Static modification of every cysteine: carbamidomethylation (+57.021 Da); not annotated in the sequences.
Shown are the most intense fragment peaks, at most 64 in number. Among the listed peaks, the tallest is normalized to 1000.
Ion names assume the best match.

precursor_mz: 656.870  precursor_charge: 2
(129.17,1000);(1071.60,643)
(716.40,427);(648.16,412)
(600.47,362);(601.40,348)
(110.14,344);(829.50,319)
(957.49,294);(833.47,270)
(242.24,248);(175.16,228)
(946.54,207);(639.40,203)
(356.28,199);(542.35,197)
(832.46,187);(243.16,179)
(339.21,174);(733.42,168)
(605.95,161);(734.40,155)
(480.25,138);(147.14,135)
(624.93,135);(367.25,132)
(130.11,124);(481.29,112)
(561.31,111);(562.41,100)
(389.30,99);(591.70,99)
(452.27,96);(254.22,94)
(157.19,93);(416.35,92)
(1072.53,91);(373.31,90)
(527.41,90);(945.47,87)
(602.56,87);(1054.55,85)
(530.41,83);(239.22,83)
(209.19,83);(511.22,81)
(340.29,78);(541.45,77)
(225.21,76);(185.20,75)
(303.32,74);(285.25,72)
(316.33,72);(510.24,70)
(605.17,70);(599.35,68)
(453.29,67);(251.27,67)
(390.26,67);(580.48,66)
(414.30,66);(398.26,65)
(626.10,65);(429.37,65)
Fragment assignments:
ion	m/z
y1-H2O+	157.19
y1+	175.16
b2-NH3+	225.21
b2+	242.24
y2-H2O+	285.25
y2+	303.32
b3-NH3+	339.21
b3+	356.28
y3-H2O+	398.26
y3+	416.35
y4+	530.41
b5-NH3+	580.48
y10++	600.47
y5+	601.40
y5+ M+1	602.56
parent-H2O++	648.16
y6+	716.40
y7+	829.50
y8+	957.49
y9-NH3+	1054.55
y9+	1071.60
y9+ M+1	1072.53
Best candidate: LKNQLDANIQR, firm, 99%
PTMs: none; Elemental formula: C55H97N19O18; Intensity explained: 44%; Bond coverage: 10 of 10; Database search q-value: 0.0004; Precursor neutral mass: 1311.725 Da; Order not fixed by the main ion series: none

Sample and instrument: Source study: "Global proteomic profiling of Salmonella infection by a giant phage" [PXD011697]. Recorded for this sample: organism: Salmonella enterica serovar Typhimurium; material: cells; medium: M9CA medium with glucose. The digest was prepared with trypsin. Analysis was carried out on Orbitrap Fusion Lumos. Fragments were measured at unit resolution, so match them within 0.5 m/z.